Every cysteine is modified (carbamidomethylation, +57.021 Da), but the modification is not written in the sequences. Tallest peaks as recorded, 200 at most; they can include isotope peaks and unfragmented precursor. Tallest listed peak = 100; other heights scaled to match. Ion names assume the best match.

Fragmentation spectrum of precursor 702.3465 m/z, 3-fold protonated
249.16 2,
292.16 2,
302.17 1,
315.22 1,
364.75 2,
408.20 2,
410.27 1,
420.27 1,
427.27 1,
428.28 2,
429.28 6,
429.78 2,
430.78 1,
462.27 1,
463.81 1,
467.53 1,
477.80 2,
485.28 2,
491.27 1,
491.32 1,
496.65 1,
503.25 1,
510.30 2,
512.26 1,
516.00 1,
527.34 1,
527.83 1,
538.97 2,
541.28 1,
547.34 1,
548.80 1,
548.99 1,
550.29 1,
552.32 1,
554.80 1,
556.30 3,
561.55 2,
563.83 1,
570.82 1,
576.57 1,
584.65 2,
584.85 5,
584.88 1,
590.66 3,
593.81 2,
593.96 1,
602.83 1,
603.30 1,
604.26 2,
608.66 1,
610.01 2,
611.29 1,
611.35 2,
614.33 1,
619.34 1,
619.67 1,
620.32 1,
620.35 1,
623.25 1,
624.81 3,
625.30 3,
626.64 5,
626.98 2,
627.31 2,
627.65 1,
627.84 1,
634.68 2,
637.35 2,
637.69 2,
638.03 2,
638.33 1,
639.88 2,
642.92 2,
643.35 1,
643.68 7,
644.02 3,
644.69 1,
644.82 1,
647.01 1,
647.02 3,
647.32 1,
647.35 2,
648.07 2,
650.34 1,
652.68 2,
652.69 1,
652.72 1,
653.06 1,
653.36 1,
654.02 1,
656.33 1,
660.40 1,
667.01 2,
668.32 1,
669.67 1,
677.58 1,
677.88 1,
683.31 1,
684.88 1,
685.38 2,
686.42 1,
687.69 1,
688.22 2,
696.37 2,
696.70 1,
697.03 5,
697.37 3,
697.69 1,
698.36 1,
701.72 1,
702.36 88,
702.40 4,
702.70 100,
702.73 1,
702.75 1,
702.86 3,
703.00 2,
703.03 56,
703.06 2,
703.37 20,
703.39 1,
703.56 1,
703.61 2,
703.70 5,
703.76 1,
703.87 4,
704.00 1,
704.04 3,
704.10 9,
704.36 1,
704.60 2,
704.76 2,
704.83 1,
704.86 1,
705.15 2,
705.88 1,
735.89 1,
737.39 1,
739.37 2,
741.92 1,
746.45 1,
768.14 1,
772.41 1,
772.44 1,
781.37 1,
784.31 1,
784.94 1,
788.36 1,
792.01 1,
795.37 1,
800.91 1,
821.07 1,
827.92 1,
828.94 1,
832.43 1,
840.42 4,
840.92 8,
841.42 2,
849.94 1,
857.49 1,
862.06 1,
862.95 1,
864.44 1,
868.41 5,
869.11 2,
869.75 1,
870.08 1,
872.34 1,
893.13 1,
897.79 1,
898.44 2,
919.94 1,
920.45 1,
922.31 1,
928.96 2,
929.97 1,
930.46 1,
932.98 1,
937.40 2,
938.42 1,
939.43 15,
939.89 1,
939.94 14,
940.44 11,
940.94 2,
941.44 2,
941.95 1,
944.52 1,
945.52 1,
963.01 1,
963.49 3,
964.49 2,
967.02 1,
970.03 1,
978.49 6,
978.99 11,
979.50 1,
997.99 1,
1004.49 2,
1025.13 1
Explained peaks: 249.16 is y(2) +VM, 623.25 is y(6), 937.40 is y(8) +WK, 624.81 is y(11)(2+) +PVD, 302.17 is b(3) +TAE, 685.38 is b(6) +KRV, 857.49 is b(8) +AT, 429.28 is b(8)(2+), 477.80 is b(9)(2+) +P, 584.85 is b(11)(2+) +VD, 741.92 is b(13)(2+) +WK, 928.96 is b(17)(2+), 978.99 is b(18)(2+) +V
Proposed peptide: TAEKRVATPVDWKDGDSVM - 0.90
Chemical formula: C90H145N25O31S
Precursor mass error: -3.9 ppm
Cleavages seen: 8 of 18
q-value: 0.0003
Termini: one end was not made by the enzyme
Residues whose order the peaks leave open: T1-E3, K4-V6, A7-T8, V10-D11, W12-K13, D14-S17

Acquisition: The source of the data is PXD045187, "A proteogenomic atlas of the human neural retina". The material is from Homo sapiens. Sample conditions: material: neural retina; clinical group: healthy (no visual impairment). Cleaved with chymotrypsin. The instrument in this experiment was timsTOF Pro 2. Low-resolution MS/MS; allow 0.5 m/z on fragment masses.